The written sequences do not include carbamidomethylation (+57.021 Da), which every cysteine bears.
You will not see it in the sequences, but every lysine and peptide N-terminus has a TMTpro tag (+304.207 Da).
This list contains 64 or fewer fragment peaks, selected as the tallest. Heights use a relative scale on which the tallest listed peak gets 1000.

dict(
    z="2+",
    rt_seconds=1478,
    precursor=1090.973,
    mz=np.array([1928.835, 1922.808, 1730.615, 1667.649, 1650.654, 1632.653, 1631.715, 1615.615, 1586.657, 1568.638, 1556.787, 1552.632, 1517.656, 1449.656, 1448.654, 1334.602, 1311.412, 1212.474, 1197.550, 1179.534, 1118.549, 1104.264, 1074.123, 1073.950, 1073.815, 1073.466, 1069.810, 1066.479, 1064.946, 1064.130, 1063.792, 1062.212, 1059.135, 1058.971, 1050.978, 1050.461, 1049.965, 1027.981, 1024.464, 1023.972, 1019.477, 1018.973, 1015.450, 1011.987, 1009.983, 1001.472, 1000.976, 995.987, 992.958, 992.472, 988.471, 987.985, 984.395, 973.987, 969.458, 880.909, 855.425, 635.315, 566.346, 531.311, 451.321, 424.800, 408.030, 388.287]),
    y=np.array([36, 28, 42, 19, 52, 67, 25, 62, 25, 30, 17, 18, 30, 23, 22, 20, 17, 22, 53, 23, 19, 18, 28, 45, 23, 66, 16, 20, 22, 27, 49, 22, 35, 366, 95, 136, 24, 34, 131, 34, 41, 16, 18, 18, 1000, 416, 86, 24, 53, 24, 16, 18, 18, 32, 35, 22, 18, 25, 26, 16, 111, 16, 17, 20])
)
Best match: M(ox)NS(ph)NHNNNCEDK
Confidence: very strong
Not ruled out: none close
Chemical formula: C70[13C]14H136N23[15N]4O34PS2
Monoisotopic mass: 2179.9273 Da
Share of listed intensity explained: 26%
Source protein: Eukaryotic translation initation factor 4 gamma (PF3D7_1312900, C0H5B1)
Location: 64-75
Organism: Plasmodium falciparum
Precursor neutral mass: 2179.931 Da
Fragment assignments: 451.321 = y1, 566.346 = y2, 635.315 = b3-H3PO4, 855.425 = y4, 969.458 = y5, 984.395 = b5, 1058.971 = precursor-CH4SO 2+, 1066.479 = y6-NH3, 1179.534 = y7-H2O, 1197.550 = y7, 1212.474 = b7, 1334.602 = y8, 1448.654 = y9, 1449.656 = y9 isotope, 1517.656 = y10-H3PO4, 1615.615 = b10, 1631.715 = y11-H3PO4, 1632.653 = b11-H3PO4, 1730.615 = b11

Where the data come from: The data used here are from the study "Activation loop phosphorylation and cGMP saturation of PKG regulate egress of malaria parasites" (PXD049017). The sample was taken from Plasmodium falciparum 3D7. The sample: strain: 3D7; material: schizonts; treatment: compound 2 for 2 h then washout for 15 min; extract: phosphopeptides (SMOAC TiO2 and Fe-NTA), high pH reversed-phase fraction; tmt mix: PKG-GFP control, pkg T695A and pkg T695E lines (rapamycin treated), 3 biological x 2 technical replicates; fraction: 4. Protease for the digest: trypsin. MS/MS on Orbitrap Eclipse, fragmentation by CID.